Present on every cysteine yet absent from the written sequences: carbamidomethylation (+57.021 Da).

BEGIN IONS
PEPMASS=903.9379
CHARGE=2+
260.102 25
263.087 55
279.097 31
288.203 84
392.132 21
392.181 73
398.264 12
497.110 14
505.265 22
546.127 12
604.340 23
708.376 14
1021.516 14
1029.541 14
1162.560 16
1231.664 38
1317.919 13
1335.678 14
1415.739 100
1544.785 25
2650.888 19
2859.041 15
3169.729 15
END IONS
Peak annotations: y9 = 1021.516; y11 +PL = 1231.664; y13 +PS = 1415.739; y13++ = 708.376; y14 +E = 1544.785; b2 +MM = 263.087; b3 +E = 392.132
Best hit: MMEPSPLEMLSTLEAK (prob. 0.90)
Modifications: none
Molecular formula: C77H131N17O26S3
Monoisotopic mass: 1805.8613 Da
Protein: Histidine--tRNA ligase (hisS, A0A060HMQ5)
Position in protein: 75-90
Protein's organism: Nitrososphaera viennensis
Observed mass: 1805.861 Da

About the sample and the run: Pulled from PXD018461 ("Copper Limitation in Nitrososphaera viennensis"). Taxon: Nitrososphaera viennensis EN76. Sample details: strain: EN76; material: cells; treatment: copper limitation (TETA chelator); time: 13 days; extract: TRIzol protein extract. The protein sample was treated with trypsin for digestion. Mass spectrometer: Q Exactive Plus. Fragment peaks have been charge-reduced to 1+ wherever their charge could be determined.